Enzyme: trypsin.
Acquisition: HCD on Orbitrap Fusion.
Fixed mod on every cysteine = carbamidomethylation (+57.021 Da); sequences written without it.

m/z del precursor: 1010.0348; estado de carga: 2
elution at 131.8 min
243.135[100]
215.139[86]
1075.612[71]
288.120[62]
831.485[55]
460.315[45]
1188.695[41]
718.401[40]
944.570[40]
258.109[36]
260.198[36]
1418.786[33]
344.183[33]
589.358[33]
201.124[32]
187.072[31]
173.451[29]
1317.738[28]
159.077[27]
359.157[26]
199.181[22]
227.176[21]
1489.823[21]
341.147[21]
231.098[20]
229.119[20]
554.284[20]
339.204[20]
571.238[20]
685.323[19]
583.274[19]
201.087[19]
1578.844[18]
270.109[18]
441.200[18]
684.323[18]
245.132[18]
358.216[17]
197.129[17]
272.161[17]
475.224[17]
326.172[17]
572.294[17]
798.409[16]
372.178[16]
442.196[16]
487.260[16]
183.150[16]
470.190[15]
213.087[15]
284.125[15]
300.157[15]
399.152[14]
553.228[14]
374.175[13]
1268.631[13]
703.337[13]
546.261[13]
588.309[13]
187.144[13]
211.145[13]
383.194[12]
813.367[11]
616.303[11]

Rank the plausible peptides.
LETGEATEIMILEESILK (0.99)

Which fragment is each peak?
159.077: internal TG
187.072: internal GE
199.181: internal IL-CO
201.087: internal EA
201.124: internal SI
213.087: internal ET-H2O
215.139: a2+
227.176: internal IL
231.098: internal ET
243.135: b2+
245.132: internal IM
258.109: internal GEA
260.198: y2+
270.109: internal ETG-H2O
288.120: internal ETG
326.172: b3-H2O+
344.183: b3+
358.216: internal IMI
359.157: internal TGEA
372.178: internal LEE
374.175: internal EIM
383.194: b4-H2O+
460.315: y4+
475.224: internal TEIM
487.260: internal EIMI
583.274: b6-H2O+
589.358: y5+
684.323: b7-H2O+
718.401: y6+
813.367: b8-H2O+
831.485: y7+
944.570: y8+
1075.612: y9+
1188.695: y10+
1317.738: y11+
1418.786: y12+
1489.823: y13+

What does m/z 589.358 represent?
At m/z 589.358 the ion is y5+, which denotes the last 5 residues (ESILK), charge 1+.

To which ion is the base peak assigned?
What appears at m/z 243.135 is b2+, namely the first 2 residues (LE), charge 1+.